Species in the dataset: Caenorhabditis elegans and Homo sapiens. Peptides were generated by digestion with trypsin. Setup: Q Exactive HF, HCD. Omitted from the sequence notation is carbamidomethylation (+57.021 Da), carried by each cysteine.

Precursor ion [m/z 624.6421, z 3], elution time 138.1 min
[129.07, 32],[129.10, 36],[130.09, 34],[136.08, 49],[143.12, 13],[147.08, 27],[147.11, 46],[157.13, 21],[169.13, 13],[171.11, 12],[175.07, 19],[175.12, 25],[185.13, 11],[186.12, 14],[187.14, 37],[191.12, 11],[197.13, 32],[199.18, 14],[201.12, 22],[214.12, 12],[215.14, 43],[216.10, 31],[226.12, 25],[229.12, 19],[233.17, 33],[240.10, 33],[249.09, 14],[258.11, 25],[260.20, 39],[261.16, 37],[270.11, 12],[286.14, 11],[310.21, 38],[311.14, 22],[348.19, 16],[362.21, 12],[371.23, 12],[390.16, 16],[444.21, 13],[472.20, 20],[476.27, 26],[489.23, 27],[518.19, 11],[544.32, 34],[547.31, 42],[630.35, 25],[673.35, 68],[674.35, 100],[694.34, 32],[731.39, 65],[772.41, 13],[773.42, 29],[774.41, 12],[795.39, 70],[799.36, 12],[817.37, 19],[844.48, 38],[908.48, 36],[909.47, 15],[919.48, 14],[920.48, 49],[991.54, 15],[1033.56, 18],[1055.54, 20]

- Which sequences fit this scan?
  SSTNVEQAFLTM(+15.99)ASEIK, secure, 99%

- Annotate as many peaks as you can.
  147.11 y1; 260.20 y2; 476.27 y4; 547.31 y5; 694.34 y6; 795.39 y7; 908.48 y8; 1055.54 y9; 175.07 b2; 390.16 b4; 489.23 b5; 817.37 b8; 129.10 y1-H2O; 130.09 y1-NH3; 371.23 y3-H2O; 630.35 y6-CH4SO; 731.39 y7-CH4SO; 844.48 y8-CH4SO; 991.54 y9-CH4SO; 258.11 b3-H2O; 472.20 b5-NH3; 799.36 b8-H2O; 147.08 a2; 362.21 internal-FLT; 444.21 internal-TNVE

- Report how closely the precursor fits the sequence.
  The error is +3.3 ppm relative to the theoretical m/z of 624.6400.